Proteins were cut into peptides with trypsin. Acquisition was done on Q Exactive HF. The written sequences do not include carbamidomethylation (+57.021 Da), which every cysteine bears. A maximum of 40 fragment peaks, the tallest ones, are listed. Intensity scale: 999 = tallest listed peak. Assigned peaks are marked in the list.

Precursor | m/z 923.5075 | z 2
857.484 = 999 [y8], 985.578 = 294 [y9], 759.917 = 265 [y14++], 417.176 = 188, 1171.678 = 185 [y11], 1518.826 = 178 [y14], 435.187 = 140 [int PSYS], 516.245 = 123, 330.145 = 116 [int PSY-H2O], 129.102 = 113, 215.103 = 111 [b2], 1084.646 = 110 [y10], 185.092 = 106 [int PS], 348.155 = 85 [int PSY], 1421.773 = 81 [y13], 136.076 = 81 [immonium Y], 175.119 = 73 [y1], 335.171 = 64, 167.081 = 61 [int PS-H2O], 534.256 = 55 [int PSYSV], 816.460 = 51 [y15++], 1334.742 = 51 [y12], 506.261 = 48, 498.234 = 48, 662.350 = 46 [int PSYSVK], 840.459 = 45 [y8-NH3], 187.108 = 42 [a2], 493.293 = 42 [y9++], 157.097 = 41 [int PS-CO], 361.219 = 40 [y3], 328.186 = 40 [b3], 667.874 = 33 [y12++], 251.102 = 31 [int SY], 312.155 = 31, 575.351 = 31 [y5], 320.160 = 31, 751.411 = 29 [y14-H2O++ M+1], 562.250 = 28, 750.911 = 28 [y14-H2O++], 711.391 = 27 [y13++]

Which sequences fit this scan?
VDIPSYSVKPGQTISVR
Estimated confidence: 0.99

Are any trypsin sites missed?
No missed cleavages.

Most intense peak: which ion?
At m/z 857.484 the ion is y8, which denotes the last 8 residues (PGQTISVR), charge 1+.